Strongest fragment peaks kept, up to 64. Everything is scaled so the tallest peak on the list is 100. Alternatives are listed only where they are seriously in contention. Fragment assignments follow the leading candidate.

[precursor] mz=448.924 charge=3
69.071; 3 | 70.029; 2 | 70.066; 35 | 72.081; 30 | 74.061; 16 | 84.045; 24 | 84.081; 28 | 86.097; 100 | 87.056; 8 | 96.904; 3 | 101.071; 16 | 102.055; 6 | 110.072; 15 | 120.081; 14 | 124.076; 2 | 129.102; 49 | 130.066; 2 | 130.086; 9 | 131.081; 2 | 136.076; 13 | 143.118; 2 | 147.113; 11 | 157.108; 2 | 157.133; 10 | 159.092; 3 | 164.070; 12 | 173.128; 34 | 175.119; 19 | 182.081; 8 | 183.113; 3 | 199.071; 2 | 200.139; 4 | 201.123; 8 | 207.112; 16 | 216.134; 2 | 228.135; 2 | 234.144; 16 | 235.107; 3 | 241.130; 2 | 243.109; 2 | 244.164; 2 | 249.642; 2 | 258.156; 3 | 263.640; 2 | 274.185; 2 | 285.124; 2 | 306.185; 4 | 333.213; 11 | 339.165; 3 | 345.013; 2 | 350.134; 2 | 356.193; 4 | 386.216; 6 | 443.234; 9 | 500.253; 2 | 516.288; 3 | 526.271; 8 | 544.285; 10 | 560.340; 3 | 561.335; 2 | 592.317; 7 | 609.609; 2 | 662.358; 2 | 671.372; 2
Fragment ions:
147.113 → y1
74.061 → y1^2+
234.144 → y2
333.213 → y3
560.340 → y5
258.156 → b2
386.216 → b3
443.234 → b4
544.285 → b5
129.102 → y1-H2O
130.086 → y1-NH3
216.134 → y2-H2O
671.372 → y6-NH3
241.130 → b2-NH3
526.271 → b5-H2O
263.640 → b5-H2O^2+
516.288 → a5
356.193 → LQN internal
72.081 → V immonium
84.045 → Q-NH3 immonium
84.081 → K-NH3 immonium
86.097 → L/I immonium
87.056 → N immonium
101.071 → Q immonium
Leading candidate: RTQGTLQNIVSK - 0.99
Modifications: none
Elemental formula: C56H101N19O19
Bond coverage: 8 of 11
Residues the ladder does not order: R1-T2, L6-Q7, N8-I9

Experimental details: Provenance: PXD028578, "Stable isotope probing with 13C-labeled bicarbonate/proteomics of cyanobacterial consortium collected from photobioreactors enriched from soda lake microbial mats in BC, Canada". Sample conditions: organism: cyanobacterial consortium (Candidatus Phormidium alkaliphilum with heterotrophic bacteria); material: cell pellet; treatment: 13C-bicarbonate (2% 13C); setting: stirred photobioreactor, 16:8 h light:dark. Digest: trypsin. Instrument: Q Exactive; fragmentation: HCD.